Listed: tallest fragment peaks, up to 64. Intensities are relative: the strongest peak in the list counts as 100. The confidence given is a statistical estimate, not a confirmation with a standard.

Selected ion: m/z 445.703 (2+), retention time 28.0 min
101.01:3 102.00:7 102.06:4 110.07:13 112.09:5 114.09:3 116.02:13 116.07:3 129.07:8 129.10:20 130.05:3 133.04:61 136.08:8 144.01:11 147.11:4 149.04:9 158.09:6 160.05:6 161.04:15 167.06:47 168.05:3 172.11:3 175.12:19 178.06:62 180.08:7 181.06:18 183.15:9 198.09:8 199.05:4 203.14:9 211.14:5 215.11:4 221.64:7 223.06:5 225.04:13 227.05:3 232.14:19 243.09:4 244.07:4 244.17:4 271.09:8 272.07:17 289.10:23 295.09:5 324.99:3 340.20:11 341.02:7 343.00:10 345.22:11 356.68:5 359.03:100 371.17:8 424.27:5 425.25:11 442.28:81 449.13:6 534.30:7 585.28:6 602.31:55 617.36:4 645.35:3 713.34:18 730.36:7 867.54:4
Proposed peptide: C[Carbamidomethyl]QC[Carbamidomethyl]PLGR (0.99)
Theoretical neutral mass: 889.3898 Da; Explained intensity: 45%; Bonds covered: 6 of 6; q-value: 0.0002; Source protein: Complement C8 alpha chain (C8A, A0A5F5PQS3); Protein positions: 522-528; Organism: Equus caballus; Neutral mass: 889.391 Da; Order not fixed by the main ion series: none
What each peak is: 112.09 is imm(R-NH3); 133.04 is a1; 158.09 is y1-NH3; 175.12 is y1; 183.15 is internal PL-CO; 211.14 is internal PL; 215.11 is y2-NH3; 221.64 is y4++; 232.14 is y2; 271.09 is b2-H2O; 272.07 is b2-NH3; 289.10 is b2; 345.22 is y3; 371.17 is internal C[Carbamidomethyl]PL; 424.27 is y4-H2O; 425.25 is y4-NH3; 442.28 is y4; 449.13 is b3; 585.28 is y5-NH3; 602.31 is y5; 713.34 is y6-NH3; 730.36 is y6

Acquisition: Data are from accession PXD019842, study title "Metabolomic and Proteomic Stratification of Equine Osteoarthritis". The material is from Equus caballus. Synovial fluid from horses with varying osteoarthritis severity was analysed by label-free proteomics, both native and after ProteoMiner depletion. The study aims to find protein markers that stratify osteoarthritis severity. Recorded for this sample: material: synovial fluid; extract: ProteoMiner depleted. Protein digestion was performed with trypsin. Run on Q Exactive.